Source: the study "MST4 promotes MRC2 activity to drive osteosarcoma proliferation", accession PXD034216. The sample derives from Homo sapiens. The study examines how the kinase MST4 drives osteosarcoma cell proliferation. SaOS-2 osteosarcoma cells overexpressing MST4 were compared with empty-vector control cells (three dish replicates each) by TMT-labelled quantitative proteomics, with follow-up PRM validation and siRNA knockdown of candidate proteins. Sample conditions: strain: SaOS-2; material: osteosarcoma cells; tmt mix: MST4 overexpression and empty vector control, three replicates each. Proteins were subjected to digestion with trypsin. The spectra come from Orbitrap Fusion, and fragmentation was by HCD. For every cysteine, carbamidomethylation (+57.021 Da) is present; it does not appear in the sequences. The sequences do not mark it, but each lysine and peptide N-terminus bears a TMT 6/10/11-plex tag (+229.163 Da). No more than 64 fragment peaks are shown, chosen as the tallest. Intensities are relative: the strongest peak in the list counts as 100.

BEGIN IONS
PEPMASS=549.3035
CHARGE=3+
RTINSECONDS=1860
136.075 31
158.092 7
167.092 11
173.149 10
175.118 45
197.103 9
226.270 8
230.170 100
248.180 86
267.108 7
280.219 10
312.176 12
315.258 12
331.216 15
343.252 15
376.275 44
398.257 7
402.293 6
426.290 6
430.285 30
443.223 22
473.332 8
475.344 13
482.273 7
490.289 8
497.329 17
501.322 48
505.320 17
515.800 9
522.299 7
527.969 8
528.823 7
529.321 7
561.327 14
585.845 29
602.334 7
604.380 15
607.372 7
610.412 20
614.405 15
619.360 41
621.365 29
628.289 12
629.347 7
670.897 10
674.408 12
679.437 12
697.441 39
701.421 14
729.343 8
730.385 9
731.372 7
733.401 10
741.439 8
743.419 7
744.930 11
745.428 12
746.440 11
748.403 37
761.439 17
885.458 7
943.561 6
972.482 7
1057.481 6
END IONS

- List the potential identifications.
  LM(ox)ALSHENEK
Reliability: 0.99
Lower-ranked matches: none

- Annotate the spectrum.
  376.275 y1; 505.320 y2; 619.360 y3; 748.403 y4; 885.458 y5; 972.482 y6; 343.252 b1; 490.289 b2; 561.327 b3; 674.408 b4; 761.439 b5; 602.334 y3-NH3; 730.385 y4-H2O; 731.372 y4-NH3; 426.290 b2-CH4SO; 497.329 b3-CH4SO; 610.412 b4-CH4SO; 697.441 b5-CH4SO; 315.258 a1; 527.969 prec-CH4SO+++; 230.170 intact tag

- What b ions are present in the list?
  b1, b2, b3, b4 and b5.

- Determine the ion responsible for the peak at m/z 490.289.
  At m/z 490.289: b2, corresponding to the first 2 residues (LM), charge 1+.

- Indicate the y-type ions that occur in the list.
  y1, y2, y3, y4, y5 and y6.